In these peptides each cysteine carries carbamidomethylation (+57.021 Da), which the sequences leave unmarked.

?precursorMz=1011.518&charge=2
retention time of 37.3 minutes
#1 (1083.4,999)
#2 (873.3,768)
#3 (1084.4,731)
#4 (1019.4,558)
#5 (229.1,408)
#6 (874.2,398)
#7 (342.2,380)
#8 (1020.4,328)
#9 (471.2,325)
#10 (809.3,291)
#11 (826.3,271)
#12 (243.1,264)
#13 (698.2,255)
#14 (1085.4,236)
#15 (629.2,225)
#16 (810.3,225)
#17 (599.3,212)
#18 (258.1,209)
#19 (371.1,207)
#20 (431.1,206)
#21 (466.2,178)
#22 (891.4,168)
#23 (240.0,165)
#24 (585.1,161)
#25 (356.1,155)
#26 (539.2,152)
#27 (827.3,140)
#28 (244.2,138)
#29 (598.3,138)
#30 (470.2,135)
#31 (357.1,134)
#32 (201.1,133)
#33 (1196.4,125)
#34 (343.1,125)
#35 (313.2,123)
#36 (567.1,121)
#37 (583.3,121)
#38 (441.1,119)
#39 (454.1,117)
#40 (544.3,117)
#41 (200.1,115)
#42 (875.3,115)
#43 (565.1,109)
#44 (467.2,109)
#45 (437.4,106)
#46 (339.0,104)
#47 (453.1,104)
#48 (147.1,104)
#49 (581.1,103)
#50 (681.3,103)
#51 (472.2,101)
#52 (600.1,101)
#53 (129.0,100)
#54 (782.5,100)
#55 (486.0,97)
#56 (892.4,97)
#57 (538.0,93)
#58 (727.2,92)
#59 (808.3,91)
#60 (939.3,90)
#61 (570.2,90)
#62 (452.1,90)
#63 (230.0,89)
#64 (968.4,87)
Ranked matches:
1) DLIEQVGAIPLPFYGM(+15.99)DK [99%]
Elemental formula: C93H144N20O28S
Theoretical neutral mass: 2021.0180 Da
Intensity explained: 54%
Backbone bonds with an ion: 11 of 17
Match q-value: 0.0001
From protein: Cleavage and polyadenylation specificity factor subunit 4 (Clp, Q9VPT8)
Protein positions: 18-35
Taxon: Drosophila melanogaster
Residues the ladder does not order: D1-L2, G7-A8, P10-L11, P12-F13, G15-D17
Assigned peaks: y1 at 147.1, y4 at 466.2, y5 at 629.2, y7 at 873.3, y9 at 1083.4, y10 at 1196.4, b2 at 229.1, b3 at 342.2, b4 at 471.2, b5 at 599.3, b6 at 698.2, b8 at 826.3, b9 at 939.3, y1-H2O at 129.0, y8-H2O at 968.4, b4-H2O at 453.1, b5-H2O at 581.1, b6-NH3 at 681.3, b8-H2O at 808.3, b8-NH3 at 809.3, a2 at 201.1, b4 iso1 at 472.2, b5 iso1 at 600.1, b8 iso1 at 827.3, y7 iso1 at 874.2, y9 iso1 at 1084.4

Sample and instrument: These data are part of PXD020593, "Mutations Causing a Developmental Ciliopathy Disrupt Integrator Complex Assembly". The study covers Drosophila melanogaster and Homo sapiens. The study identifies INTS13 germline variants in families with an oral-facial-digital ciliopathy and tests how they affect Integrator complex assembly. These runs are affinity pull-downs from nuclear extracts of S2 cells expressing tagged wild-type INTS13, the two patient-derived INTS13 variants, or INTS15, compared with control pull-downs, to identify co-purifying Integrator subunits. Nuclear extracts, anti-FLAG agarose immunoprecipitation, S-Trap digestion with trypsin; nanoLC-MS/MS on C18 PepMap column, Orbitrap Fusion, positive mode top-speed DDA with ion-trap CID MS/MS, label free. Recorded for this sample: strain: S2. The sample was digested using trypsin. Instrument: Orbitrap Fusion. Low-resolution MS/MS; allow 0.5 m/z on fragment masses.